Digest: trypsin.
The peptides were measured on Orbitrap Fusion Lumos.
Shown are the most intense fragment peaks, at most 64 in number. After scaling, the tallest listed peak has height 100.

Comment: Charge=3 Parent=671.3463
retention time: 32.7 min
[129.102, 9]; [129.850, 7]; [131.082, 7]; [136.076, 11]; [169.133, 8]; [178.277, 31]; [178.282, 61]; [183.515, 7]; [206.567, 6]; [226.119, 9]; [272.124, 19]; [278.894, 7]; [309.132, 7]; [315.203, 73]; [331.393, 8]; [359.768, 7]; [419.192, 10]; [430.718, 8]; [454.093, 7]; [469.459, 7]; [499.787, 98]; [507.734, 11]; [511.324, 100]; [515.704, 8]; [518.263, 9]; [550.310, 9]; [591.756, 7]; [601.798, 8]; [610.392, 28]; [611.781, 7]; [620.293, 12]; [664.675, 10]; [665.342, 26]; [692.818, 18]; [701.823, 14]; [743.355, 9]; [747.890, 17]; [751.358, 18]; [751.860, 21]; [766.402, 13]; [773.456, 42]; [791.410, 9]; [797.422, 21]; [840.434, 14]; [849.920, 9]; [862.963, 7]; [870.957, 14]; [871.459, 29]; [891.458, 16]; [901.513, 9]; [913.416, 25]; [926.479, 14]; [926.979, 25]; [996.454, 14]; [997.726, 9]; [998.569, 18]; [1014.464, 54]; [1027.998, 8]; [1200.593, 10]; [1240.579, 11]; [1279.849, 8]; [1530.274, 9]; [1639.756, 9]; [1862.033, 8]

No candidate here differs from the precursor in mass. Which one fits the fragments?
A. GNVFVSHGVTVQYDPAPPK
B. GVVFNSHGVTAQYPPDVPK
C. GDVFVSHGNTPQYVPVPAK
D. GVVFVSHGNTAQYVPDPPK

Answer: C
A count of matched b and y ions gives 1 for A, 0 for B, 20 for C and 0 for D.

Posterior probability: 0.99
Peak annotations: 129.102 y(1)-H2O; 136.076 Y immonium; 226.119 int PQ; 272.124 b(3); 309.132 int HGN; 315.203 y(3); 419.192 b(4); 499.787 y(9)²⁺; 507.734 b(10)²⁺; 511.324 y(5); 518.263 b(5); 550.310 y(10)²⁺; 610.392 y(6); 611.781 b(12)-NH3²⁺; 620.293 b(12)²⁺; 665.342 precursor-H2O³⁺; 692.818 b(13)-H2O²⁺; 701.823 b(13)²⁺; 747.890 y(14)²⁺; 751.358 b(14)²⁺; 751.860 b(14)²⁺ M+1; 773.456 y(7); 797.422 y(15)²⁺; 870.957 y(16)²⁺; 871.459 y(16)²⁺ M+1; 901.513 y(8); 913.416 b(9); 996.454 b(10)-H2O; 998.569 y(9); 1014.464 b(10)